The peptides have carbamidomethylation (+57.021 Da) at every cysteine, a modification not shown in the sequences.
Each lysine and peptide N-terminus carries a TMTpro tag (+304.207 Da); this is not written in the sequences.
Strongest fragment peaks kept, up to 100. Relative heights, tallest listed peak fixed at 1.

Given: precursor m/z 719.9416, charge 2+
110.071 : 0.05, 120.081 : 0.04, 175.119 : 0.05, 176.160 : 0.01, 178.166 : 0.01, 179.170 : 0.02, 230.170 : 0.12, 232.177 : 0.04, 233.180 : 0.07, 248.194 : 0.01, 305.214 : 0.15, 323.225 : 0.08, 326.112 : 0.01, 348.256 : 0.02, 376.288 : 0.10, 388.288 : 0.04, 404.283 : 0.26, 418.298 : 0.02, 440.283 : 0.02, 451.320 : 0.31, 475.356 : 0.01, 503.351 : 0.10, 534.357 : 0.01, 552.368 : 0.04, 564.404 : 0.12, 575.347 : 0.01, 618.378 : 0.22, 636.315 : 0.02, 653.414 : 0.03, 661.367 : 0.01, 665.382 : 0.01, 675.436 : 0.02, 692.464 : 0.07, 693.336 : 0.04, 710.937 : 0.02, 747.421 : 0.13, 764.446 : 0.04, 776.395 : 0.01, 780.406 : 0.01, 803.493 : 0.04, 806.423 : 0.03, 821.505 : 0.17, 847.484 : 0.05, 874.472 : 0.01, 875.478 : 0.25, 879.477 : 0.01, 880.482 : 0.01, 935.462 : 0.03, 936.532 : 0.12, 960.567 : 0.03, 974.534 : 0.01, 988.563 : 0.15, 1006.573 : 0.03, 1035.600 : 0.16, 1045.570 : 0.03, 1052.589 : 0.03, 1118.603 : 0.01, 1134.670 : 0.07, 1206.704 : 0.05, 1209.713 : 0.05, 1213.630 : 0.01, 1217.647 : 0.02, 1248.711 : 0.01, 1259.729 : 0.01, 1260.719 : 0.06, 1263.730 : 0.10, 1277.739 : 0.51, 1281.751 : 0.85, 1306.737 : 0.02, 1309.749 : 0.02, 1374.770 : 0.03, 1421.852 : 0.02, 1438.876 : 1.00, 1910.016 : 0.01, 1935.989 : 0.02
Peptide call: VVDEQLK [99%]
Mods: only the fixed ones
Molecular formula: C52[13C]14H113N11[15N]4O19
Monoisotopic mass: 1437.8688 Da
Mass error: -0.1 ppm
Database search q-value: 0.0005
Protein: Capping protein regulator and myosin 1 linker 1 (Carmil1, A0A8I6A2B1)
Protein positions: 770-776
Protein's organism: Rattus norvegicus
Order taken from the database: none
Marked peaks:
ion	m/z
y1	451.32
y2	564.40
y3	692.46
y4	821.51
y5	936.53
y6	1035.60
b1	404.28
b2	503.35
b3	618.38
b4	747.42
b5	875.48
b6	988.56
y3-NH3	675.44
y4-H2O	803.49
a1	376.29
a2	475.36
a5	847.48
a6	960.57
precursor-H2O²⁺	710.94
precursor	1438.88
intact tag	305.21

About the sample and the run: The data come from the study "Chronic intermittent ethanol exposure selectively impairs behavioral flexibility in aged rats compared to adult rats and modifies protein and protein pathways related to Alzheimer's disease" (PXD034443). The sample originates from Rattus norvegicus. The sample: material: hippocampus; time: aged (70 weeks old at start); tmt mix: ethanol gavage and water gavage rats; fraction: 23. The protease used was trypsin. Measurements were performed with Q Exactive HF as the instrument.